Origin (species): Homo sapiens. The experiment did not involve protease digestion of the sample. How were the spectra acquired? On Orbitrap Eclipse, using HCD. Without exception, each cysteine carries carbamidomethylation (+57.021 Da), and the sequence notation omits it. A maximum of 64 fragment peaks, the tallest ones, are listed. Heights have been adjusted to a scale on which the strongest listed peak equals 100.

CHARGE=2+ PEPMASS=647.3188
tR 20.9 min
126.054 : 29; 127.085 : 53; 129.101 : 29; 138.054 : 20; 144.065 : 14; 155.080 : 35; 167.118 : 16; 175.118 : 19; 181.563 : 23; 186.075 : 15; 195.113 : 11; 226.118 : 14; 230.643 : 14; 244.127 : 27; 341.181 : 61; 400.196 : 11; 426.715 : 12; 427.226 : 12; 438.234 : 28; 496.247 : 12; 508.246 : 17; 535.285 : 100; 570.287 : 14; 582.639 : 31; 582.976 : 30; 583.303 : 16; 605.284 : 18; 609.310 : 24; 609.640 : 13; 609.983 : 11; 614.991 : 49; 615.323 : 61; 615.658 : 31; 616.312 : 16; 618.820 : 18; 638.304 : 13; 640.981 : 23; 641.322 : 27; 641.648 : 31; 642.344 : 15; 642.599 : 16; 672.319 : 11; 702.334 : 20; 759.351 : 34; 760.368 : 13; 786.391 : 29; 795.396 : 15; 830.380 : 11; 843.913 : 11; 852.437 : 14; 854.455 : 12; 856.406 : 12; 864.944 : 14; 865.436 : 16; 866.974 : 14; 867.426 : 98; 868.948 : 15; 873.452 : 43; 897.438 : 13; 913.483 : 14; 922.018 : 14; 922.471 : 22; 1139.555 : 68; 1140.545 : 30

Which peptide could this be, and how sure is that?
{"GPPQQGGHPPPPQ": 0.99}

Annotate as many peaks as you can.
127.085 → a2
155.080 → b2
226.118 → y2-18
244.127 → y2
341.181 → y3
438.234 → y4
508.246 → b5
535.285 → y5
570.287 → y11(2+)
618.820 → y12(2+)
638.304 → prec-18(2+)
759.351 → b8
786.391 → y8
856.406 → b9
897.438 → y9-17
1139.555 → y11